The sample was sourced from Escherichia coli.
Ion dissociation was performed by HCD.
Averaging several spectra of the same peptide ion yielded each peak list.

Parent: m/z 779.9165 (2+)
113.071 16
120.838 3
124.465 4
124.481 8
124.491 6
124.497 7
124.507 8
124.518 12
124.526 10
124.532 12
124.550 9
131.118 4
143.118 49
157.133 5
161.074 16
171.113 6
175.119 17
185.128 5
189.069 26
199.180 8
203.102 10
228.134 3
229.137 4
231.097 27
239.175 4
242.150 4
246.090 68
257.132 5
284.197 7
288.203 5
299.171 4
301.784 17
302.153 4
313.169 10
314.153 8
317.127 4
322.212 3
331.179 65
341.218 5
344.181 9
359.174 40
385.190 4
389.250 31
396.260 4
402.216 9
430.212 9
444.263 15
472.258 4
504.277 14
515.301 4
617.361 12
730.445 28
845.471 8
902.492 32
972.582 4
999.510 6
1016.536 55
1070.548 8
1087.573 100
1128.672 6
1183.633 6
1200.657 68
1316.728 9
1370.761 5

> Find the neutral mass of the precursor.
1557.818 Da = 2 × (m/z − 1.00728).

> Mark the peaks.
y1 175.119
y2 288.203
y3 389.250
y4 504.277
y5 617.361
y6 730.445
y7 845.471
y8 902.492
y9 1016.536
y10 1087.573
y11 1200.657
y13 1370.761
b2 189.069
b3 246.090
b4 359.174
b5 472.258
y9-NH3 999.510
y10-NH3 1070.548
y11-NH3 1183.633
a2 161.074
a4 331.179
a5 444.263
internal-GI-CO 143.118
internal-IA-CO 157.133
internal-GI 171.113
internal-IA 185.128
internal-GII 284.197
internal-IAN 299.171
internal-MGI 302.153

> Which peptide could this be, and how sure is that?
1. GMGIIANGDLLDTLR | 99%

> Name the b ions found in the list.
b2, b3, b4 and b5.